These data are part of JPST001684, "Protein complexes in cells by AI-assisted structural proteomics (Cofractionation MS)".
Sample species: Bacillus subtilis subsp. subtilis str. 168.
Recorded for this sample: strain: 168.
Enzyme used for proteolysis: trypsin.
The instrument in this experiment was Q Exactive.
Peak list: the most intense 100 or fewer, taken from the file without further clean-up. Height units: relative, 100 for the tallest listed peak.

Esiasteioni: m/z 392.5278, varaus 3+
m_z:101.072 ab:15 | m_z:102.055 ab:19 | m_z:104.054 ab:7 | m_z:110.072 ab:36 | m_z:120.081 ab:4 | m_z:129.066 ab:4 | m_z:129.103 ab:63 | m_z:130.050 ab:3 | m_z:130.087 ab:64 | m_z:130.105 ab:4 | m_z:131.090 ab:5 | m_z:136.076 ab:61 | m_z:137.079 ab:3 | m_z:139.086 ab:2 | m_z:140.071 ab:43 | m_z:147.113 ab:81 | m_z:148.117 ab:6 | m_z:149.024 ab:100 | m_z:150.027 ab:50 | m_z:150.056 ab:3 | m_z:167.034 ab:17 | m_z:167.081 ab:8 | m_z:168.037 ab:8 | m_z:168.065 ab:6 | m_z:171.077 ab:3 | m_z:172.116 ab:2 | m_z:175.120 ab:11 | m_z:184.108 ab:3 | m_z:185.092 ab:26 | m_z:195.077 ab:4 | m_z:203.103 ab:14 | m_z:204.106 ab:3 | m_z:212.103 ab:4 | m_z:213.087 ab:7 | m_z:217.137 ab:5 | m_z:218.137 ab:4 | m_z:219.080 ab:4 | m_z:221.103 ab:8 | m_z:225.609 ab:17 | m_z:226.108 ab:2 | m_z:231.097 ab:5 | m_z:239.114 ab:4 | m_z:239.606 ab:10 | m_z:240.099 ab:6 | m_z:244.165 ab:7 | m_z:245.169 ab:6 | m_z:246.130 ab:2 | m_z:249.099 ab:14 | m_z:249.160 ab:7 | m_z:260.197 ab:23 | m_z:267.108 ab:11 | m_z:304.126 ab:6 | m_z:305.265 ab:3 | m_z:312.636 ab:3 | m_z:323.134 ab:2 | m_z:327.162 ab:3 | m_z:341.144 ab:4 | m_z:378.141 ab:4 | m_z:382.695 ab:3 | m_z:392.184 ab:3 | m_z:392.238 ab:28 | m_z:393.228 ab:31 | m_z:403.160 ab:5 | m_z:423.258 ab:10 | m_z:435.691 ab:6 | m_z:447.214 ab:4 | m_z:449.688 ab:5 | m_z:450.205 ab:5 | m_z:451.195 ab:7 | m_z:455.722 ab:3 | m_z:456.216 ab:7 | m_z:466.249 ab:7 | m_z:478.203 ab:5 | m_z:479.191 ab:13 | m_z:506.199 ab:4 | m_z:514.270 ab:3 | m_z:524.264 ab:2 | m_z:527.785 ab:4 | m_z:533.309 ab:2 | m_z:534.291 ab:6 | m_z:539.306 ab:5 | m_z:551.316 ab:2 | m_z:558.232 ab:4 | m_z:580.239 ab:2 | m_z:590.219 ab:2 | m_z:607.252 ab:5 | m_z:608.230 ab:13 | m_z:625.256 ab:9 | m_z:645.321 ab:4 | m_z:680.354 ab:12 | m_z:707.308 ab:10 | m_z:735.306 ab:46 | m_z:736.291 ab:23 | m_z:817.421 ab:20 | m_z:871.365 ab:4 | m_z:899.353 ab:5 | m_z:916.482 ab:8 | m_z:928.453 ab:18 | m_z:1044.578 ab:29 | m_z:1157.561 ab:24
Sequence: QTEHEQYIK
Conf.: 99%
Next best: -
Mods: none
Monoisotopic mass: 1174.5619 Da
Error: -0.2 ppm
Matched intensity: 53%
Bond coverage: 7 of 8
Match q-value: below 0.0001
Species: Bacillus subtilis
Order not shown by the fragments: T2-E3
Assigned peaks:
ion	m/z
a1	101.07
immonium E	102.06
immonium H	110.07
y1-H2O	129.10
y1-NH3	130.09
y1-H2O isotope	130.11
y1-NH3 isotope	131.09
immonium Y	136.08
immonium Y isotope	137.08
y1	147.11
y1 isotope	148.12
internal TE-CO	203.10
internal TE-CO isotope	204.11
b2-H2O	212.10
b2-NH3	213.09
internal TE	231.10
internal EH-CO	239.11
b4-H2O²⁺	239.61
b4-NH3²⁺	240.10
internal EH-H2O	249.10
y2	260.20
internal EH	267.11
b5-H2O²⁺	304.13
b3-H2O	341.14
y3	423.26
b7-H2O²⁺	449.69
b4-H2O	478.20
b4-NH3	479.19
y8²⁺	524.26
y4-H2O	533.31
y4-NH3	534.29
y4	551.32
internal HEQY	558.23
b5-H2O	607.25
b5-NH3	608.23
b5	625.26
y5	680.35
b6-H2O	735.31
b6-NH3	736.29
y6	817.42
b7-NH3	899.35
y7-H2O	928.45